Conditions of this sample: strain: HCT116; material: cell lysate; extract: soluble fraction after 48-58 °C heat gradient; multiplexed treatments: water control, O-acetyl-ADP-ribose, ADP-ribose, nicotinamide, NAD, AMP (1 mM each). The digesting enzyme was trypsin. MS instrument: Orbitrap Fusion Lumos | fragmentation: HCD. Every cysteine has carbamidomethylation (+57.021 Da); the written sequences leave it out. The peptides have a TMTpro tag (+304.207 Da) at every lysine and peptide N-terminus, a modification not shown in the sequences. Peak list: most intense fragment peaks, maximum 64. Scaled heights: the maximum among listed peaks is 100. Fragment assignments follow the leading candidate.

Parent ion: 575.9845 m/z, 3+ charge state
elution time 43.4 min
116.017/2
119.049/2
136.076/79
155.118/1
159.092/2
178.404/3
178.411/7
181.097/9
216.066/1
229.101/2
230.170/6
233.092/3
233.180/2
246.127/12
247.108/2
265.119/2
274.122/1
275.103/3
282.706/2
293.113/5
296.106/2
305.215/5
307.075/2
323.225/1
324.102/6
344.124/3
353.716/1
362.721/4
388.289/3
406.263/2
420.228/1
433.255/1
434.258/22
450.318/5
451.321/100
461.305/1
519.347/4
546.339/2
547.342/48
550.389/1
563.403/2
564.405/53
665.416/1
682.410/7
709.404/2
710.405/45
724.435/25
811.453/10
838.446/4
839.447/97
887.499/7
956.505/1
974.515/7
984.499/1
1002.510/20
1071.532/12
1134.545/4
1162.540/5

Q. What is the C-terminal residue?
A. K, lysine.

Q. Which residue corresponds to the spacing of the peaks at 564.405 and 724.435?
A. Gap of 160.030 observed, consistent with residue mass 160.031 for cysteine (C) with carbamidomethylation.

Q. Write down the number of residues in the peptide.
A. It has 8 residues.

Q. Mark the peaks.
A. 136.076 imm(Y); 246.127 internal-CI-CO; 265.119 internal-YE-CO; 274.122 internal-CI; 275.103 internal-YE-H2O; 282.706 y(2)++; 293.113 internal-YE; 296.106 internal-YC-CO; 305.215 tag ion; 324.102 internal-YC; 362.721 y(3)++; 406.263 a(1); 434.258 b(1); 451.321 y(1); 519.347 a(2); 547.342 b(2); 564.405 y(2); 682.410 a(3); 710.405 b(3); 724.435 y(3); 811.453 a(4); 839.447 b(4); 887.499 y(4); 974.515 a(5); 984.499 b(5)-H2O; 1002.510 b(5); 1134.545 a(6); 1162.540 b(6)

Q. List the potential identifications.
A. ELYEYCIK - firm

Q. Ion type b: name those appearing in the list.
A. b1, b2, b3, b4, b5 and b6.

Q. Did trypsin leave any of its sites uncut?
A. None were missed.